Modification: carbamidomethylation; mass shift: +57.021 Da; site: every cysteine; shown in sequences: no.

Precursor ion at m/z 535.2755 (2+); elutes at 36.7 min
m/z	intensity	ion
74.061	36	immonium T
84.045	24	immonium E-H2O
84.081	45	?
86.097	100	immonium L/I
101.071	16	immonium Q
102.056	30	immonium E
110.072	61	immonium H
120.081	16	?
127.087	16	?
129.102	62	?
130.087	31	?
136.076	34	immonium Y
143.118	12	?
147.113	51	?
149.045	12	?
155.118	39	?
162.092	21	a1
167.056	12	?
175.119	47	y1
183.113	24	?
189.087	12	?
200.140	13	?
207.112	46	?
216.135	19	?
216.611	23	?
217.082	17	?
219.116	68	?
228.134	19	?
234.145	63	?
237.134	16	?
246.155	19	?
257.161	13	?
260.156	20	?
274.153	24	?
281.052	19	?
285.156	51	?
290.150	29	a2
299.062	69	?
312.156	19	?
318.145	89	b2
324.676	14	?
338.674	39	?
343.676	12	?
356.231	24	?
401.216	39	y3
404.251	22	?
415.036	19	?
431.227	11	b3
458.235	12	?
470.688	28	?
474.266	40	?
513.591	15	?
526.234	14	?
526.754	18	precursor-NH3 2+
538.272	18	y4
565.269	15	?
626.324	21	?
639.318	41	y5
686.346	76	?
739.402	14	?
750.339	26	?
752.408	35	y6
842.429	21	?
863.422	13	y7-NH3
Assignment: [Delta:H(2)C(2)]-YQITHPER 90%
Monoisotopic mass: 1068.5352 Da
Error: +1.1 ppm
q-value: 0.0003
Protein: Mannose-1-phosphate guanylyltransferase regulatory subunit alpha (Gmppa, Q922H4)
Species: Mus musculus
Observed mass: 1068.536 Da
Residues the ladder does not order: Y1-Q2, P6-E7

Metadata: Sample from Mus musculus. Sample conditions: strain: C57BL/6; material: jejunum enterocytes. Proteins were proteolysed with trypsin. Fragmentation: HCD.